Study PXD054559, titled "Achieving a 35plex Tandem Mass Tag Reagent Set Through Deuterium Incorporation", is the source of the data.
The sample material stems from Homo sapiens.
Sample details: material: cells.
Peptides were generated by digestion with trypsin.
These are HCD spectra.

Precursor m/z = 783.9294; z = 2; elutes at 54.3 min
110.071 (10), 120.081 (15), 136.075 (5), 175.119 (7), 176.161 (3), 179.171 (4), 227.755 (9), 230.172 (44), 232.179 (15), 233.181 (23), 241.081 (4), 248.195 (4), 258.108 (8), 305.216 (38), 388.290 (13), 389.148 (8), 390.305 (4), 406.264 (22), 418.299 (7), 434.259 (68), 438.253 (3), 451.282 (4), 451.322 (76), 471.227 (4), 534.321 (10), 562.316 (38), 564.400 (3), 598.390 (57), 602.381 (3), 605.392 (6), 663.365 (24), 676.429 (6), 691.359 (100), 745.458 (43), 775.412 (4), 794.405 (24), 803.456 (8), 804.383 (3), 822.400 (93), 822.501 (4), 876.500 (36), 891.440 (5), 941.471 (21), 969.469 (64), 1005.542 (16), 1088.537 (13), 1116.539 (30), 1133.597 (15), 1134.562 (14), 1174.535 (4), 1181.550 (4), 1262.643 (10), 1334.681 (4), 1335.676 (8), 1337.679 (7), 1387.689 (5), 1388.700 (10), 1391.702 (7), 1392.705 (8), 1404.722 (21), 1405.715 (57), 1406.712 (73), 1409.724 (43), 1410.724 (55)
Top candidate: (tmtpro)-EQEMFFK(tmtpro)
ID confidence: very high
Alternatives: none
Mods: a TMTpro tag on the N-terminus and a TMTpro tag on K7
Formula: C60[13C]14H113N11[15N]4O19S
Calculated monoisotopic mass: 1565.8409 Da
Mass error: +2.1 ppm
Matched intensity: 61%
Backbone bonds with an ion: 6 of 6
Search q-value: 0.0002
Protein match: Serine/threonine-protein kinase 10 (STK10, O94804)
Residues: 934-940
Measured neutral mass: 1565.844 Da
Residues whose order the peaks leave open: none
Annotated peaks: 691.359 b(3)+, 822.400 b(4)+, 451.322 y(1)+, 434.259 b(1)+, 969.469 b(5)+, 598.390 y(2)+, 745.458 y(3)+, 562.316 b(2)+, 305.216 intact tag, 876.500 y(4)+, 1116.539 b(6)+, 663.365 a(3)+, 794.405 a(4)+, 406.264 a(1)+, 941.471 a(5)+, 1005.542 y(5)+, 120.081 F immonium, 1133.597 y(6)+, 1088.537 a(6)+, 534.321 a(2)+, 258.108 internal QE, 389.148 internal QEM, 775.412 prec-NH3++, 804.383 b(4)-H2O+